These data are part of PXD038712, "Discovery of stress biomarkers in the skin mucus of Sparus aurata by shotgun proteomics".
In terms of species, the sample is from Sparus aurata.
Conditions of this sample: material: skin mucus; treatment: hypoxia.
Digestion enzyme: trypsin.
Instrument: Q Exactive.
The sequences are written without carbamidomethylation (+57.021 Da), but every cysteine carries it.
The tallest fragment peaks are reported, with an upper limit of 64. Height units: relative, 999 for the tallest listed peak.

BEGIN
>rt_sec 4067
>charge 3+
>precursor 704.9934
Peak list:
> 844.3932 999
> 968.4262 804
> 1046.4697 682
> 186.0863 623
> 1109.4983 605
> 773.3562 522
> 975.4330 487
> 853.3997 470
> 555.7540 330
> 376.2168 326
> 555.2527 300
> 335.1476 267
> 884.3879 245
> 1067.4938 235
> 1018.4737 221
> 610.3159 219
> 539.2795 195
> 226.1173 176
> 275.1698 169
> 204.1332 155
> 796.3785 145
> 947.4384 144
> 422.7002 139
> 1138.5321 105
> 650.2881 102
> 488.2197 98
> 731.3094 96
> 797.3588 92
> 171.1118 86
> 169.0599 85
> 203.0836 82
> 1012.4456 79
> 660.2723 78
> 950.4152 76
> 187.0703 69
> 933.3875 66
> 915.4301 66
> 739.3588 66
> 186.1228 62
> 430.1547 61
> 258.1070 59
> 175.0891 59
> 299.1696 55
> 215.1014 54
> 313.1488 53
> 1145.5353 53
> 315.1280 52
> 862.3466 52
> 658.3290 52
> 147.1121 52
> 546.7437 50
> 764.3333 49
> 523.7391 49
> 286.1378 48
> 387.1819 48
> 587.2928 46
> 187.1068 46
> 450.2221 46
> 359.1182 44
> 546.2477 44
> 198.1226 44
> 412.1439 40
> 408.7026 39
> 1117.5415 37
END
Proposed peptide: IMRGEADAMAVDGGEAYTAGK (confidence 99%)
Modified residues: none
Chemical formula: C87H141N25O32S2
Theoretical neutral mass: 2111.9616 Da
Precursor mass error: -1.5 ppm
Cleavages seen: 16 of 20
Order not shown by the fragments: I1-E5
Ions assigned: 147.1121: y1 | 169.0599: int. GE-18 | 171.1118: int. AV | 175.0891: int. AM-28 | 186.1228: y2-18 | 187.0703: int. GE | 187.1068: y2-17 | 203.0836: int. AM | 204.1332: y2 | 215.1014: int. VD | 258.1070: int. GEA | 275.1698: y3 | 286.1378: int. AVD | 315.1280: int. GGEA | 359.1182: int. DGGE | 376.2168: y4 | 387.1819: b7^2 | 422.7002: b8^2 | 488.2197: b9^2 | 523.7391: b10^2 | 539.2795: y5 | 587.2928: b5 | 610.3159: y6 | 650.2881: b13-18^2 | 658.3290: b6 | 739.3588: y7 | 773.3562: b7 | 796.3785: y8 | 844.3932: b8 | 853.3997: y9 | 947.4384: a9 | 950.4152: y10-18 | 968.4262: y10 | 975.4330: b9 | 1018.4737: a10 | 1046.4697: b10 | 1067.4938: y11 | 1117.5415: a11 | 1138.5321: y12 | 1145.5353: b11